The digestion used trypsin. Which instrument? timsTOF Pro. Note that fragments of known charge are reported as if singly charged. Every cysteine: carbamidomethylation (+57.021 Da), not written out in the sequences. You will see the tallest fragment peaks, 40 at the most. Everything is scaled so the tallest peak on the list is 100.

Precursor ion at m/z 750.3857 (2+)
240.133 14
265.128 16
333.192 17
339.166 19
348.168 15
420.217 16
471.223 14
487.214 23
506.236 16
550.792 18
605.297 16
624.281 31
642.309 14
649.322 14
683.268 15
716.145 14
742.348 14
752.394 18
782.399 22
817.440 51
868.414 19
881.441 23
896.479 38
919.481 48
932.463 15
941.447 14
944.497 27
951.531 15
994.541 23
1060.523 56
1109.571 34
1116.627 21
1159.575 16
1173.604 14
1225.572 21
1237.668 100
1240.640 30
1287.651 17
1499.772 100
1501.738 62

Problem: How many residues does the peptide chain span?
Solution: It has 12 residues.

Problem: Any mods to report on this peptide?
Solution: No, none.

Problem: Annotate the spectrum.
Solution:
y4	506.236
b5	605.297
y6	782.399
b7	881.441
b8	994.541
y9	1109.571
y10	1237.668
precursor	1499.772

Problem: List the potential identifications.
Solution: DFKDVIYLTEEK
Confidence: 0.99

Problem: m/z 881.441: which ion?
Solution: The annotation at m/z 881.441 is b7, which stands for the first 7 residues (DFKDVIY), charge 1+.

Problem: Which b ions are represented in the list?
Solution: b5, b7 and b8.

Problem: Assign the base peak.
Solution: The signal at m/z 1237.668 is annotated y10: the last 10 residues (KDVIYLTEEK), charge 1+.

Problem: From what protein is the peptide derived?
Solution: Ubiquitin-protein ligase E3A (Ube3a, O08759), residues 116 to 127.